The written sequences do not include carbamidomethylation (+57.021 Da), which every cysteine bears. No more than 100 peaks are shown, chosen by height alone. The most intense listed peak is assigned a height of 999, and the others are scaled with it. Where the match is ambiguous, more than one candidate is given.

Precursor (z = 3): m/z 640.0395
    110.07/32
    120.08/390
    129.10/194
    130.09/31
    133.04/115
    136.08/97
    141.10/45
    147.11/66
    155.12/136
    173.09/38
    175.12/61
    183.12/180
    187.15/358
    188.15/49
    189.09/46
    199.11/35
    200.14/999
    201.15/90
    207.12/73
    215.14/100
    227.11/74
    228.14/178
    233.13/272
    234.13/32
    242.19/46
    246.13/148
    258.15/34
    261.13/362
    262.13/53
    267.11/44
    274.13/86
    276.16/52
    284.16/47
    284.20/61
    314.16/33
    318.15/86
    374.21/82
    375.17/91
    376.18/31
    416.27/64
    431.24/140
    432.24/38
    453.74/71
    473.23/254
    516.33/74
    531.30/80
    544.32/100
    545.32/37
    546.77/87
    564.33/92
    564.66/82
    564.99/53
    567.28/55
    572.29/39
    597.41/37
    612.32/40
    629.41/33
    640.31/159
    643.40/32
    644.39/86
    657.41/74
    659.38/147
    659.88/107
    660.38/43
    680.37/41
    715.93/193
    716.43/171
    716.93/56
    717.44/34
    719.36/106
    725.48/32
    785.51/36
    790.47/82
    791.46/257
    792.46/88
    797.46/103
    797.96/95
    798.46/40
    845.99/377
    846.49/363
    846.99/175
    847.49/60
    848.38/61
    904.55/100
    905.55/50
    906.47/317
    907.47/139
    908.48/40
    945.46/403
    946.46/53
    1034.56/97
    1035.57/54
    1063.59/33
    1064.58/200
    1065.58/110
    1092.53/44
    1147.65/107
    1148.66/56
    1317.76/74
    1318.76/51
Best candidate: NLPYIGILKPEIYQEK (very high)
Chemical formula: C91H144N20O25 | Theoretical neutral mass: 1917.0612 Da | Precursor error: +18.5 ppm | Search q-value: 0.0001
Fragment matches: y1-H2O = 129.10 | y1-NH3 = 130.09 | imm Y = 136.08 | y1 = 147.11 | a2 = 200.14 | a2 13C = 201.15 | b2 = 228.14 | y2-H2O = 258.15 | y2 = 276.16 | int. IGI = 284.20 | int. LPY = 374.21 | int. PYIG = 431.24 | int. PYIG 13C = 432.24 | y7²⁺ = 453.74 | int. PYIGI = 544.32 | int. PYIGI 13C = 545.32 | y14³⁺ = 564.33 | y14³⁺ 13C = 564.66 | y14³⁺ 13C2 = 564.99 | y4 = 567.28 | int. PYIGIL = 657.41 | y11²⁺ = 659.38 | y11²⁺ 13C = 659.88 | y11²⁺ 13C2 = 660.38 | y5 = 680.37 | y12²⁺ = 715.93 | y12²⁺ 13C = 716.43 | y12²⁺ 13C2 = 716.93 | y13²⁺ = 797.46 | y13²⁺ 13C = 797.96 | y13²⁺ 13C2 = 798.46 | y14²⁺ = 845.99 | y14²⁺ 13C = 846.49 | y14²⁺ 13C2 = 846.99 | y14²⁺ 13C3 = 847.49 | y7 = 906.47 | y7 13C = 907.47 | y7 13C2 = 908.48 | y8 = 1034.56 | y8 13C = 1035.57 | y9 = 1147.65 | y9 13C = 1148.66 | y11 = 1317.76 | y11 13C = 1318.76
Likely interfering peptide: TICIFINQIR/2 at m/z 639.37, with y1 = 175.12 | b2 = 215.14 | b3 = 375.17 | y3 = 416.27 | y5 = 643.40 | y6 = 790.47 | y8 = 1063.59

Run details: Sample details: material: bacterial cells; medium: meat simulation medium; time: exponential growth phase. The peptides come from proteins digested with trypsin. For these measurements the instrument was Q Exactive HF-X and fragmentation was done by HCD.